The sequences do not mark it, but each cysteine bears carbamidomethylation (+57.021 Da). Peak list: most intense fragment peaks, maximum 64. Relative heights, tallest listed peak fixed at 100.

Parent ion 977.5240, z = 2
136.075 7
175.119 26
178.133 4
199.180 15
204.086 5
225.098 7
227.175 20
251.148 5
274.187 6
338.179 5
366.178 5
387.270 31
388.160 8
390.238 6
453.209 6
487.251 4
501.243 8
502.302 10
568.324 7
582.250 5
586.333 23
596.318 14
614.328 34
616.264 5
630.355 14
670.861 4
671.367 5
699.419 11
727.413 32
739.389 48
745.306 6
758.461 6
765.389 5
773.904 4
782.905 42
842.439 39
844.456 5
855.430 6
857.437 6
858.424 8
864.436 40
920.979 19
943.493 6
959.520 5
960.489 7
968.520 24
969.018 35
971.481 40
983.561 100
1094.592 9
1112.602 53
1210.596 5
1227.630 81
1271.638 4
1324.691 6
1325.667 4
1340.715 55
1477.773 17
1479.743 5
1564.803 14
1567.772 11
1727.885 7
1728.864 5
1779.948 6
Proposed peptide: ILYSHLDEPQKQDIVR (very strong, 99%)
Calculated mass: 1953.0320 Da
Matched intensity: 90%
Backbone bonds with an ion: 13 of 15
Protein match: Aconitate hydratase, mitochondrial (A0A7M7IW42)
Residues: 74-89
Organism: Nasonia vitripennis
Stretches of unproven order: P9-K11
Ion assignments:
  175.119 y1
  274.187 y2
  387.270 y3
  502.302 y4
  630.355 y5
  983.561 y8
  1112.602 y9
  1227.630 y10
  1340.715 y11
  670.861 y11++
  1477.773 y12
  739.389 y12++
  1564.803 y13
  782.905 y13++
  864.436 y14++
  920.979 y15++
  227.175 b2
  390.238 b3
  614.328 b5
  727.413 b6
  842.439 b7
  971.481 b8
  1324.691 b11
  1567.772 b13
  1094.592 y9-H2O
  1210.596 y10-NH3
  773.904 y13-H2O++
  855.430 y14-H2O++
  596.318 b5-H2O
  199.180 a2
  586.333 a5
  699.419 a6
  943.493 a8
  968.520 parent-H2O++
  225.098 SH internal
  251.148 HL internal
  338.179 SHL internal
  366.178 HLD internal
  388.160 YSH internal
  453.209 SHLD internal
  501.243 LYSH internal
  136.075 immonium Y
  671.367 y11++ isotope
  969.018 parent-H2O++ isotope

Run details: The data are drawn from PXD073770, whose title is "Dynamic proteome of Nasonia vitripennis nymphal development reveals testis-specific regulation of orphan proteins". The sample originates from Nasonia vitripennis. Peptides were generated by digestion with trypsin. Instrument: Q Exactive HF.